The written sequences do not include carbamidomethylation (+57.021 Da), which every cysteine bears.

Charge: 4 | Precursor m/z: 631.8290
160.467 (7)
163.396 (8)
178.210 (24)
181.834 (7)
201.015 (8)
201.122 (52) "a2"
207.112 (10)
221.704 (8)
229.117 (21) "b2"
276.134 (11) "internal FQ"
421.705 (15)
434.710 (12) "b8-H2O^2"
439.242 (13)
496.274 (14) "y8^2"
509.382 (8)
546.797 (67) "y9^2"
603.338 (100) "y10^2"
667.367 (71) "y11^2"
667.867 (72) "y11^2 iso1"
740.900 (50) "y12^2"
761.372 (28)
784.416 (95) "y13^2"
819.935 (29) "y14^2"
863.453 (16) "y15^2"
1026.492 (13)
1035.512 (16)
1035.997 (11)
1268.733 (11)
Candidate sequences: {"DLVKNDNSASFQLTSALNRFQR": "90%"}
Formula: C108H174N34O36; Monoisotopic mass: 2523.2830 Da; Error: +1.5 ppm; Cleavages seen: 9 of 21; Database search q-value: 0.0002; Protein match: UPF0182 protein MSMEG_1959/MSMEI_1915 (MSMEG_1959, A0QTT7); Residues: 753-774; Species: Mycolicibacterium smegmatis; Observed mass: 2523.287 Da

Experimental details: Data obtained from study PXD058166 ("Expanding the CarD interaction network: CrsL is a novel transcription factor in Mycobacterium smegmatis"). The analysed material came from Mycolicibacterium smegmatis. Experimental condition: material: cells; genotype: wild type (untagged); time: stationary phase (24 h); medium: Middlebrook 7H9 with 0.2% glycerol and 0.05% Tween 80; extract: anti-FLAG immunoprecipitation eluate. Protein cleavage by trypsin. Mass spectrometer: Orbitrap Fusion Lumos. Fragmentation method: HCD.